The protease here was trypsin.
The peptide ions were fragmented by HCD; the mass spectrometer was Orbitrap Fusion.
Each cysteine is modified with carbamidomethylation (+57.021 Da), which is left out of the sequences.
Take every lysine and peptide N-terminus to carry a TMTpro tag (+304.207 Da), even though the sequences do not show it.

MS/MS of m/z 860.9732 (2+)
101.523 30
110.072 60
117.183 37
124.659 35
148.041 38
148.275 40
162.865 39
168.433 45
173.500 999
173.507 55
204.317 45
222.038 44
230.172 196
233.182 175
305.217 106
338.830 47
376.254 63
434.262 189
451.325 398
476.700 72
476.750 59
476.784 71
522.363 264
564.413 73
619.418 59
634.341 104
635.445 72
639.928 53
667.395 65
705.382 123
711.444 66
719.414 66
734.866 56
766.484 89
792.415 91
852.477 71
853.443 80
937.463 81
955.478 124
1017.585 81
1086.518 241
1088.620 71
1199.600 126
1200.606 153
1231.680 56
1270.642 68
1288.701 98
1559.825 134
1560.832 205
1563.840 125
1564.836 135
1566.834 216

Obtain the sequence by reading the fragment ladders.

The precursor m/z of 860.9732 at charge 2+ translates to a neutral mass of 1719.932 Da.

y ions read from the C-terminal end; the starting point is water plus a proton (19.018):
y1 451.325: +432.307 = K(+304.21)
y2 522.363: +71.038 = A
y3 635.445: +113.082 = L/I
y4 766.484: +131.039 = M
From: last y ion; to: whole peptide (MH+); difference: 954.46 = a gap, not read here

b series, N-terminal end first, starting from the mass of a proton (1.007):
b1 434.262: +433.255 = E with the terminal +304.21
b3 634.341: +200.079 = a gap consistent with A + E
b4 705.382: +71.041 = A
b5 792.415: +87.033 = S
b6 955.478: +163.063 = Y
b7 1086.518: +131.040 = M
b8 1199.600: +113.082 = L/I
b9 1270.642: +71.042 = A
Interval from the last b ion to the full peptide (MH+ less H2O): 432.29 = K(+304.21)

Partial sequence: E[200.079]ASYMLAK. L stands for leucine or isoleucine, which have the same mass.

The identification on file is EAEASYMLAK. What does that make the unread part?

AE accounts for the 200.079 gap (calc. 200.080).
Its calculated mass is 1719.936 Da, and the precursor gives 1719.932.

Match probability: 0.99
Assignments: 451.325 (y_1); 522.363 (y_2); 635.445 (y_3); 766.484 (y_4); 434.262 (b_1); 634.341 (b_3); 705.382 (b_4); 792.415 (b_5); 955.478 (b_6); 1086.518 (b_7); 1199.600 (b_8); 1270.642 (b_9); 937.463 (b_6-H2O); 852.477 (prec-NH3(2+)); 305.217 (tag ion); 1200.606 (b_8 M+1)